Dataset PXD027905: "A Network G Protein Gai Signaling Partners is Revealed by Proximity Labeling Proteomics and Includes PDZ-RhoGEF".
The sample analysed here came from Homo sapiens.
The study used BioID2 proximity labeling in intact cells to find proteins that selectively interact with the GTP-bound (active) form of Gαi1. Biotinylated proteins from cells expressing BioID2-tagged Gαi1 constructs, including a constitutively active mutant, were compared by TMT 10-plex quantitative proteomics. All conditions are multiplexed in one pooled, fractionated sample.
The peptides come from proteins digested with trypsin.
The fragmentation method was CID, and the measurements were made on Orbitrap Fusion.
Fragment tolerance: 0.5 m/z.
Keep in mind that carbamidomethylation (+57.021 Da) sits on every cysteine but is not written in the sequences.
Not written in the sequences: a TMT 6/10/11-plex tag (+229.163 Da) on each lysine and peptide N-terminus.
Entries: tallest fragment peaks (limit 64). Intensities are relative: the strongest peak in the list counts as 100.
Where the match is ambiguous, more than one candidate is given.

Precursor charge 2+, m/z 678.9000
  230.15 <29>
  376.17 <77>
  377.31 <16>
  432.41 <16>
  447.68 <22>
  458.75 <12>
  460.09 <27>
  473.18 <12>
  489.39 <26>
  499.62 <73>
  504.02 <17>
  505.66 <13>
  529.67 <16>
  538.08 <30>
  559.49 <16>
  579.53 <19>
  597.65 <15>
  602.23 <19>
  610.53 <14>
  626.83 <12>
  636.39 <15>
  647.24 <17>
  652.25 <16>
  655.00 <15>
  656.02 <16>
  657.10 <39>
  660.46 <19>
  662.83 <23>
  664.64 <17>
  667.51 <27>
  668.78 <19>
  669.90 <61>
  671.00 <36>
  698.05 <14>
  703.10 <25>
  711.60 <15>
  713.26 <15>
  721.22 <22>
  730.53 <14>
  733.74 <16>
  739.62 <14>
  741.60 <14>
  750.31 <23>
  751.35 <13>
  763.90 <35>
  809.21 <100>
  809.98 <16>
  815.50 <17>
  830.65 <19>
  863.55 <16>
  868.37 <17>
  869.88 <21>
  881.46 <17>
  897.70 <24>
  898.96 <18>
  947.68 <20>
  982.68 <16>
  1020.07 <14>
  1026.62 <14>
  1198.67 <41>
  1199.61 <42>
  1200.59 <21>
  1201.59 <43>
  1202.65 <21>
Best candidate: TEFNFLK
Certainty: confident, 99%
Formula: C59[13C]8H103N11[15N]2O16; Calculated mass: 1355.7855 Da; Mass error: -0.0 ppm; Share of listed intensity explained: 20%; Bonds covered: 6 of 6; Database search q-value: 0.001; Neutral mass: 1355.785 Da
Fragment annotation:
ion	m/z
y1	376.17
y1 iso1	377.31
b2	460.09
y2	489.39
y3	636.39
precursor-H2O²⁺	669.90
b4	721.22
y4	750.31
y4 iso1	751.35
b5	868.37
y6	1026.62